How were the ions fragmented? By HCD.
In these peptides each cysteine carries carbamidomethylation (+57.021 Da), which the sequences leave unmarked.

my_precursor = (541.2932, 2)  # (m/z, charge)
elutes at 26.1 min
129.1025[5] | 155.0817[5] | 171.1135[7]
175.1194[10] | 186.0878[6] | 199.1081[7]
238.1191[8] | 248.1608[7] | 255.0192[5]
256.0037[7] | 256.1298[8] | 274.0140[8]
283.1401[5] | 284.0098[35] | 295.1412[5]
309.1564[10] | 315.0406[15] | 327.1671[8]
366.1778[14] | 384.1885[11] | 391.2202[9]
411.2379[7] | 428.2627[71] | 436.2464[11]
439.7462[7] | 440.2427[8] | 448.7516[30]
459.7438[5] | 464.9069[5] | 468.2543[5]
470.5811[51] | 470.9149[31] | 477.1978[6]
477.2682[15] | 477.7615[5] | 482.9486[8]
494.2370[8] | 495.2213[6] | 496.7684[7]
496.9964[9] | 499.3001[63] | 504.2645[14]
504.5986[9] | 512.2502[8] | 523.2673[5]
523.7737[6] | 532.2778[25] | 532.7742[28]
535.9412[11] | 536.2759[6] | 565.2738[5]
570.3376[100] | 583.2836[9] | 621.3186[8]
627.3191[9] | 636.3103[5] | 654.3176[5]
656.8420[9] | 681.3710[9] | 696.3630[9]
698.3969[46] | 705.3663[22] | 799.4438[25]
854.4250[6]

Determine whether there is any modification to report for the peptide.
None to report.

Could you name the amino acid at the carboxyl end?
R (arginine).

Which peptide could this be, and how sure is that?
AGGPTQAAPGVR
Confidence: 0.99
Next best: none

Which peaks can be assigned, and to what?
570.3376 y_6, 428.2627 y_4, 499.3001 y_5, 698.3969 y_7, 448.7516 y_9^2, 532.7742 precursor-17^2, 799.4438 y_8, 477.2682 y_10^2, 366.1778 b_5-18, 384.1885 b_5, 175.1194 y_1, 309.1564 int PTQ-18, 681.3710 y_7-17, 391.2202 y_8-18^2, 583.2836 b_7, 327.1671 int PTQ, 256.1298 int GPT, 238.1191 int GPT-18, 440.2427 y_9-17^2, 494.2370 b_6-18, 512.2502 b_6, 411.2379 y_4-17, 199.1081 int PT, 171.1135 int PT-28, 496.7684 y_11-18^2, 439.7462 y_9-18^2, 495.2213 b_6-17, 186.0878 b_3, 654.3176 b_8, 468.2543 y_10-18^2, 283.1401 b_4, 155.0817 int GP, 636.3103 b_8-18, 565.2738 b_7-18